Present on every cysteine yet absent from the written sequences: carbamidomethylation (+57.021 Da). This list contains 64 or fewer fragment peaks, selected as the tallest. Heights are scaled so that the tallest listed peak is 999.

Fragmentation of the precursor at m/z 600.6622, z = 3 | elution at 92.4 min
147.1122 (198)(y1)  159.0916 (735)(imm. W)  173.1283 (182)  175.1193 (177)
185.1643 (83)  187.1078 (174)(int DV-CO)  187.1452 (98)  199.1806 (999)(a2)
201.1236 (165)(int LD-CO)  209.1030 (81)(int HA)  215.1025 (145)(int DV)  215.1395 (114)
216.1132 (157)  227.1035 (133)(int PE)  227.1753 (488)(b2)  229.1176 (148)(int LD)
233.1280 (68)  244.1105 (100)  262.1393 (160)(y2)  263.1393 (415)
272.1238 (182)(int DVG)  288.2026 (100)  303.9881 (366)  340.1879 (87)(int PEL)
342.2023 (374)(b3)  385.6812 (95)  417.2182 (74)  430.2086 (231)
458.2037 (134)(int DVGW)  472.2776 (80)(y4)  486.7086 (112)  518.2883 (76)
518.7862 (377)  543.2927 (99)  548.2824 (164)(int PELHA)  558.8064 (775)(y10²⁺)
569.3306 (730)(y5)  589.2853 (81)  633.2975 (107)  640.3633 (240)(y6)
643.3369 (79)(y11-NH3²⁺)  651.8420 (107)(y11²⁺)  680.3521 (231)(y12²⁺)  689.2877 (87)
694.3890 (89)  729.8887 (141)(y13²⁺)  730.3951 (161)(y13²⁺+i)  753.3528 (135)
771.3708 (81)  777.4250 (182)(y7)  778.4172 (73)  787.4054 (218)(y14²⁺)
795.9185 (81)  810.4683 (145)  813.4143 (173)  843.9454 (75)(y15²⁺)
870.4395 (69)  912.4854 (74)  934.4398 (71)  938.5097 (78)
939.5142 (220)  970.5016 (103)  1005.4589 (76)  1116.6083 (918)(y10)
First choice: ILDVGWPELHAPPLDK
Est. probability: 99%
Also possible: n/a
PTMs: none; Calculated monoisotopic mass: 1798.9618 Da; Error: +1.7 ppm; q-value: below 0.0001; Protein match: Tensin 3 (TNS3, A0A3Q1MGZ2); Position in protein: 299-314

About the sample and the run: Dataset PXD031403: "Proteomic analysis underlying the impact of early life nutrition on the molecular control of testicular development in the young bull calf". In terms of species, the sample is from Bos taurus. Conditions of this sample: material: testes parenchyma. Proteolytic enzyme: trypsin. Acquisition: HCD on Q Exactive.